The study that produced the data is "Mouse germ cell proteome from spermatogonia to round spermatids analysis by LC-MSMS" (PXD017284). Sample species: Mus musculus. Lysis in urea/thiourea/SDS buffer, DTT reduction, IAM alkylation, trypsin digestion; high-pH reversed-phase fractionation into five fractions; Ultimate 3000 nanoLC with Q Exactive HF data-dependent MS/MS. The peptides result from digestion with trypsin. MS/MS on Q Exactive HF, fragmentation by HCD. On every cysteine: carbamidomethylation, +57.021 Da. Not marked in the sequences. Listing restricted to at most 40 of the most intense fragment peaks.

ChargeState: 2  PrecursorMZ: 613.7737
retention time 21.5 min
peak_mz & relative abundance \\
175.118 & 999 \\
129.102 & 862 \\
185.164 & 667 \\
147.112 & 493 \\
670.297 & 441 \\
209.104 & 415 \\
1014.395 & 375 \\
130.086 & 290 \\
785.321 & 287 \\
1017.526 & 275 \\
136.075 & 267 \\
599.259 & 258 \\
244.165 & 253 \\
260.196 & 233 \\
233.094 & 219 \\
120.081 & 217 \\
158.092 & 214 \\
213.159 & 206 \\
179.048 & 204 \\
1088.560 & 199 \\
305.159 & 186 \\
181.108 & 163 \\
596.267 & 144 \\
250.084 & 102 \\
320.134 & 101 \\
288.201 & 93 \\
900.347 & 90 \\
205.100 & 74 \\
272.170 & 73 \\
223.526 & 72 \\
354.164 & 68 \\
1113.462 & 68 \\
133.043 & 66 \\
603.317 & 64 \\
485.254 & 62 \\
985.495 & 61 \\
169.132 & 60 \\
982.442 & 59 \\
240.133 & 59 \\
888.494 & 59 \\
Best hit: IVNDN(+0.98)ATYCR
Confidence in the match: confident, 99%
Precursor mass error: -5.6 ppm
Share of listed intensity explained: 43%
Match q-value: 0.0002
Source protein: Nucleolar protein 56 (Nop56, Q9D6Z1)
Position in protein: 203-212
Organism: Mus musculus
Peak labels:
ion	m/z
y1+	175.118
a2+	185.164
y5+	670.297
y8+	1014.395
y6+	785.321
immonium Y	136.075
y4+	599.259
y1-NH3+	158.092
b2+	213.159
y7+	900.347
y9+	1113.462
immonium C(cam)	133.043